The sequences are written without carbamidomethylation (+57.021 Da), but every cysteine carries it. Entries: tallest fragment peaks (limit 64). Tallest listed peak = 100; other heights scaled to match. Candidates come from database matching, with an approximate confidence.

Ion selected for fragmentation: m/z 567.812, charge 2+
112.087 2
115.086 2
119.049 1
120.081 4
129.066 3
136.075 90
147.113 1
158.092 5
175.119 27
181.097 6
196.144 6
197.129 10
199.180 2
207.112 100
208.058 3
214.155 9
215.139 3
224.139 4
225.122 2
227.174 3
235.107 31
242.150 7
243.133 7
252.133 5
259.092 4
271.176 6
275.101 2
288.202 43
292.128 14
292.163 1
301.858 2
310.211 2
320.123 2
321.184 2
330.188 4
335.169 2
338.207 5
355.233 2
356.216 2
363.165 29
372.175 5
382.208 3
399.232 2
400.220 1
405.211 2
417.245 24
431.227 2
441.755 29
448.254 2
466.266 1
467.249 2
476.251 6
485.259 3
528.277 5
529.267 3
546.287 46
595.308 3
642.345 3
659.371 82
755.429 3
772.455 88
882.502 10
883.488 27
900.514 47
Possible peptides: {"AYQLLEELR": "firm"}
Molecular formula: C51H83N13O16 | Calculated mass: 1133.6081 Da | Share of listed intensity explained: 92% | Bonds covered: 7 of 8
Peak labels: 175.119 y1 | 288.202 y2 | 417.245 y3 | 546.287 y4 | 659.371 y5 | 330.188 y5++ | 772.455 y6 | 900.514 y7 | 235.107 b2 | 363.165 b3 | 476.251 b4 | 158.092 y1-NH3 | 271.176 y2-NH3 | 399.232 y3-H2O | 400.220 y3-NH3 | 528.277 y4-H2O | 642.345 y5-NH3 | 321.184 y5-H2O++ | 755.429 y6-NH3 | 882.502 y7-H2O | 883.488 y7-NH3 | 441.755 y7-H2O++ | 207.112 a2 | 335.169 a3 | 448.254 a4 | 199.180 internal-LL-CO | 214.155 internal-QL-CO | 215.139 internal-LE-CO | 225.122 internal-LE-H2O | 227.174 internal-LL | 242.150 internal-QL | 243.133 internal-LE | 259.092 internal-EE | 292.128 internal-YQ | 338.207 internal-LLE-H2O | 355.233 internal-QLL | 356.216 internal-LLE | 372.175 internal-LEE | 405.211 internal-YQL | 485.259 internal-LLEE | 112.087 imm(R-NH3) | 136.075 imm(Y)

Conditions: Proteins were digested with trypsin. The mass spectrometer used was Q Exactive, with HCD as the fragmentation method.